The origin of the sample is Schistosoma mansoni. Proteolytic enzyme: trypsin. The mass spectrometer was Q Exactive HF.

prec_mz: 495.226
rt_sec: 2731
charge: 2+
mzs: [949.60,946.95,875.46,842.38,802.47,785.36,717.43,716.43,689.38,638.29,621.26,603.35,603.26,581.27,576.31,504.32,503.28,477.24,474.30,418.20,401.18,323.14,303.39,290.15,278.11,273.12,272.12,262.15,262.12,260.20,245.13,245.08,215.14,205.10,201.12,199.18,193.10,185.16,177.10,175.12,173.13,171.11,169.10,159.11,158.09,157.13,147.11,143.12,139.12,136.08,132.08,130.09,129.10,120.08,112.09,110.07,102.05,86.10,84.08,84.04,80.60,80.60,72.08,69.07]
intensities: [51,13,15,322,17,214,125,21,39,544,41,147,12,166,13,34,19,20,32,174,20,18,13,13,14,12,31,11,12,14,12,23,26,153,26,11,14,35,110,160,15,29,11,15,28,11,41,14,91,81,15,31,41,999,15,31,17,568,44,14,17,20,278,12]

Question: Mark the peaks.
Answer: 175.12 y1+ +R; 290.15 y2+ +D; 418.20 y4+ +GA; 581.27 y5+ +Y; 638.29 y6+ +G; 785.36 y7+ +F; 842.38 y8+ +G; 205.10 b2+ +FG; 158.09 y1-NH3+; 273.12 y2-NH3+; 621.26 y6-NH3+; 177.10 a2+; 262.12 internal GFG; 278.11 internal GYG; 112.09 immonium R-NH3; 120.08 immonium F; 136.08 immonium Y

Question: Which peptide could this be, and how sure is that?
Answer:
* FGFGYGADR: 99%
Probably mixed in: GDVIEVISR (2+, m/z 494.28): 262.15 y2+; 272.12 b3+; 474.30 y4+; 603.35 y5+; 716.43 y6+